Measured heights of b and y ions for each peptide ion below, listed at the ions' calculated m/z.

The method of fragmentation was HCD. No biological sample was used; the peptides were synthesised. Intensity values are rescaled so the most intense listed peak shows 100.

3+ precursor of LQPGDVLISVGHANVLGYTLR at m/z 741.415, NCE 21
242.150 (Intensität 61) b2
750.420 (Intensität 1) y14++
750.912 (Intensität 1) b15++
806.962 (Intensität 2) y15++
807.454 (Intensität 1) b16++
942.521 (Intensität 1) y18++
991.047 (Intensität 100) y19++

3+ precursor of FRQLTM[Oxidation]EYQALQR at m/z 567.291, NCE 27
175.119 (Intensität 14) y1
303.178 (Intensität 17) y2
304.177 (Intensität 7) b2
308.182 (Intensität 3) y5++
323.687 (Intensität 3) b5++
389.714 (Intensität 5) y6++
397.205 (Intensität 11) b6++
416.262 (Intensität 29) y3
432.235 (Intensität 4) b3
461.726 (Intensität 26) b7++
487.299 (Intensität 85) y4
527.753 (Intensität 5) y8++
543.258 (Intensität 14) b8++
545.319 (Intensität 18) b4
578.277 (Intensität 3) y9++
607.287 (Intensität 6) b9++
615.357 (Intensität 100) y5
642.806 (Intensität 7) b10++
646.367 (Intensität 24) b5
699.348 (Intensität 1) b11++
778.421 (Intensität 33) y6
793.403 (Intensität 17) b6
907.463 (Intensität 26) y7
922.445 (Intensität 55) b7
1054.499 (Intensität 4) y8
1085.508 (Intensität 12) b8

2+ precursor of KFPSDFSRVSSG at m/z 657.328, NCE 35
163.071 (Intensität 2) y2
276.171 (Intensität 12) b2
505.273 (Intensität 2) y5
519.746 (Intensität 25) y10++
592.305 (Intensität 6) y6
593.280 (Intensität 5) y11++
739.373 (Intensität 28) y7
854.400 (Intensität 16) y8
941.432 (Intensität 36) y9
1038.485 (Intensität 100) y10
1185.553 (Intensität 11) y11

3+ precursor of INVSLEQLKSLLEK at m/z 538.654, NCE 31
147.113 (Intensität 11) y1
228.134 (Intensität 53) b2
276.155 (Intensität 9) y2
327.203 (Intensität 4) b3
389.239 (Intensität 5) y3
414.235 (Intensität 1) b4
479.800 (Intensität 4) y8++
502.324 (Intensität 2) y4
527.319 (Intensität 2) b5
544.322 (Intensität 13) y9++
589.356 (Intensität 13) y5
600.864 (Intensität 37) y10++
644.380 (Intensität 100) y11++
693.914 (Intensität 87) y12++
717.451 (Intensität 12) y6
734.424 (Intensität 2) b13++
750.935 (Intensität 69) y13++
784.420 (Intensität 2) b7
830.535 (Intensität 8) y7
958.593 (Intensität 9) y8
1087.636 (Intensität 9) y9
1200.720 (Intensität 4) y10
1287.752 (Intensität 8) y11

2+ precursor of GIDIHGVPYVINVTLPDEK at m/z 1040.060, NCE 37
147.113 (Intensität 8) y1
171.113 (Intensität 15) b2
276.155 (Intensität 45) y2
286.140 (Intensität 40) b3
391.182 (Intensität 14) y3
399.224 (Intensität 4) b4
476.748 (Intensität 2) b9++
488.235 (Intensität 100) y4
526.282 (Intensität 3) b10++
536.283 (Intensität 22) b5
582.824 (Intensität 2) b11++
593.304 (Intensität 52) b6
601.319 (Intensität 16) y5
689.380 (Intensität 1) b13++
692.373 (Intensität 51) b7
694.377 (Intensität 2) y12++
702.367 (Intensität 14) y6
801.435 (Intensität 5) y7
915.478 (Intensität 6) y8
952.489 (Intensität 12) b9
1028.562 (Intensität 3) y9
1051.557 (Intensität 15) b10
1164.641 (Intensität 7) b11
1278.684 (Intensität 4) b12
1377.753 (Intensität 1) b13
1387.747 (Intensität 9) y12
1478.800 (Intensität 2) b14
1543.837 (Intensität 2) y14

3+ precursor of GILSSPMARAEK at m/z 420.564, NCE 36
147.113 (Intensität 16) y1
171.113 (Intensität 24) b2
276.155 (Intensität 1) y2
284.197 (Intensität 2) b3
347.193 (Intensität 4) y3
353.189 (Intensität 5) y6++
401.716 (Intensität 100) y7++
445.232 (Intensität 19) y8++
488.748 (Intensität 3) y9++
503.294 (Intensität 7) y4
545.290 (Intensität 3) y10++
574.331 (Intensität 59) y5
705.371 (Intensität 83) y6
802.424 (Intensität 100) y7
889.456 (Intensität 26) y8
976.488 (Intensität 28) y9